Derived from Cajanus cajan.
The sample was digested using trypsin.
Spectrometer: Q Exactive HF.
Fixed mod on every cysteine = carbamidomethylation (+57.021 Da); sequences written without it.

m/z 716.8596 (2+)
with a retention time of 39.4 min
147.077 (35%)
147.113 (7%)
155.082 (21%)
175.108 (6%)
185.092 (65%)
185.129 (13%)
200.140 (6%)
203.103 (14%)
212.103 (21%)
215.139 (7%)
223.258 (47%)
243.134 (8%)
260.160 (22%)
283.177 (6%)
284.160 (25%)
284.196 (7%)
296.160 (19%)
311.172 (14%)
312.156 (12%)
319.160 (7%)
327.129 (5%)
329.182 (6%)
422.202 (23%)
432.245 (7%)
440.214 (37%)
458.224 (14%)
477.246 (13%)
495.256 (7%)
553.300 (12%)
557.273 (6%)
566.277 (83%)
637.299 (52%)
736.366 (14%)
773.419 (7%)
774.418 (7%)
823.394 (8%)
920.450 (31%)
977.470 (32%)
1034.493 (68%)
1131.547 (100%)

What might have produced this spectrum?
TTVPGGPSVACSTAK - 0.99

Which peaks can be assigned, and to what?
1131.547 -> y12, 566.277 -> y12++, 1034.493 -> y11, 185.092 -> b2-H2O, 637.299 -> y6, 977.470 -> y10, 920.450 -> y9, 284.160 -> b3-H2O, 155.082 -> internal PG, 212.103 -> internal PGG, 311.172 -> internal VPGG, 203.103 -> b2, 736.366 -> y7, 823.394 -> y8, 147.113 -> y1, 495.256 -> b6-H2O, 175.108 -> a2, 557.273 -> y12-H2O++, 200.140 -> y2-H2O